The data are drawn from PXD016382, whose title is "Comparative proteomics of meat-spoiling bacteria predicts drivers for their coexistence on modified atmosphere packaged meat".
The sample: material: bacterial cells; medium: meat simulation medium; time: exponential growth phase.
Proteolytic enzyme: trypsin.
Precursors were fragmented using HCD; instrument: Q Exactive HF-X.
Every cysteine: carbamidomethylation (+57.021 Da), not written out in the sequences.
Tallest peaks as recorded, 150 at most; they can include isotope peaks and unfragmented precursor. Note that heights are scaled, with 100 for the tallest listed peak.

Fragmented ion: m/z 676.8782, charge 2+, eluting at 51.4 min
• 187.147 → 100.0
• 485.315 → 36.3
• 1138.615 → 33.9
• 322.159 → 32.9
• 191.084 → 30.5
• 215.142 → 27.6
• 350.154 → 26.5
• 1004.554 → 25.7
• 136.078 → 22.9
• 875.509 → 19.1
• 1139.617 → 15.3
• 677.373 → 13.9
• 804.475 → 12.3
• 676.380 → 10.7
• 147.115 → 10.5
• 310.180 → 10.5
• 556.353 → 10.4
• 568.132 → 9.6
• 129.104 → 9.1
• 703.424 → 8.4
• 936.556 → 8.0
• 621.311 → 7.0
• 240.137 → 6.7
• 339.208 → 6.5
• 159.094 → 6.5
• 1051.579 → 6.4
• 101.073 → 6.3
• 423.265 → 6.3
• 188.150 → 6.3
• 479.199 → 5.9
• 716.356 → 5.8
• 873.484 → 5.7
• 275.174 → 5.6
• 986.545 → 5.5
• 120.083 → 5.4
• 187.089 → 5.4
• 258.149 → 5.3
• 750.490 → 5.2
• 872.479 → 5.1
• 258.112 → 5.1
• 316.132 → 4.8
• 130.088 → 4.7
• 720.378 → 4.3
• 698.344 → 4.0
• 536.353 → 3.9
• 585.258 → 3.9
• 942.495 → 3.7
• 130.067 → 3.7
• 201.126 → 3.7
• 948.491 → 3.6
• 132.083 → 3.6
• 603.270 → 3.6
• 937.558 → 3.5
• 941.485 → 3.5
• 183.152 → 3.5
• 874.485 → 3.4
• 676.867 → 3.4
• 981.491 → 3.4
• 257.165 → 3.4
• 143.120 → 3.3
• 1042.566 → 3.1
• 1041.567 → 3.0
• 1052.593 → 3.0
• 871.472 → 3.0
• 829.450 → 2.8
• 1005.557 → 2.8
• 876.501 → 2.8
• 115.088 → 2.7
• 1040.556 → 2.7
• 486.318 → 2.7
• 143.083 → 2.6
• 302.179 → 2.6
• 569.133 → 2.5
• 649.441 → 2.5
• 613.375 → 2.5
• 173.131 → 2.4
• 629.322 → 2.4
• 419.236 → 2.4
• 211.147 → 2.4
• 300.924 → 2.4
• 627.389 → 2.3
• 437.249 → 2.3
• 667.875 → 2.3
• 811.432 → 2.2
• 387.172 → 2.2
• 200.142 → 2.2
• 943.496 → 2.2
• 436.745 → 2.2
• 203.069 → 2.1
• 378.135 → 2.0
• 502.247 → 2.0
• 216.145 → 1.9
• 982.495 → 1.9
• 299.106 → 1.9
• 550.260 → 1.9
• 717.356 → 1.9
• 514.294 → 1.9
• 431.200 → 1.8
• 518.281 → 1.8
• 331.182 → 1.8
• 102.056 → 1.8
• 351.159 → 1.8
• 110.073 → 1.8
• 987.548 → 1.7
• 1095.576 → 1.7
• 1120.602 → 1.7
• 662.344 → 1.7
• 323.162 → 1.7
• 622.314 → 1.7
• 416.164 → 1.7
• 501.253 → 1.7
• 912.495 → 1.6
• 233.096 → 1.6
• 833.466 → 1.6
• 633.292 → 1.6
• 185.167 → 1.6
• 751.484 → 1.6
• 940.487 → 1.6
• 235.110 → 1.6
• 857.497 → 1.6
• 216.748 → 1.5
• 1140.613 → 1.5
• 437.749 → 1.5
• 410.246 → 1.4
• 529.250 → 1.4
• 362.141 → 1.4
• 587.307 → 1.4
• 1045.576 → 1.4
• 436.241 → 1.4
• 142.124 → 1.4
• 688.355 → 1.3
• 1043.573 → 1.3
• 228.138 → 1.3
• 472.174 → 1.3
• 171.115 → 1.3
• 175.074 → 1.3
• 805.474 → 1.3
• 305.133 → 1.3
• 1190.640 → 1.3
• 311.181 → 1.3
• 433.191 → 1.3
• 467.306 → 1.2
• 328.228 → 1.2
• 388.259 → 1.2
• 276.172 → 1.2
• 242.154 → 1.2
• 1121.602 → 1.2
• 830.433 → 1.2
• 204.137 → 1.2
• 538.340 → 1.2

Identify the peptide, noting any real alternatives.
* TLSDGETLLIYK - confident, 99%

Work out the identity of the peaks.
a2	187.147
y10	1138.615
b2	215.142
immonium Y	136.078
y10 isotope	1139.617
y1	147.115
y2	310.180
y1-H2O	129.104
y8	936.556
y9	1051.579
y3	423.265
a2 isotope	188.150
y6	750.490
y1-NH3	130.088
y4	536.353
b6-H2O	585.258
b6	603.270
y8 isotope	937.558
b3	302.179
y5	649.441
precursor-H2O^2	667.875
b2 isotope	216.145
immonium E	102.056
y10-H2O	1120.602
y10 2nd isotope	1140.613
y2 isotope	311.181
internal-TLL	328.228
y10-H2O isotope	1121.602
Likely also present: YWEATFAPIQK [z=2] - y2 275.174, b2 350.154, y3 388.259, b3 479.199, y4 485.315, y5 556.353, y6 703.424, y7 804.475, y8 875.509, y9 1004.554, y10 1190.640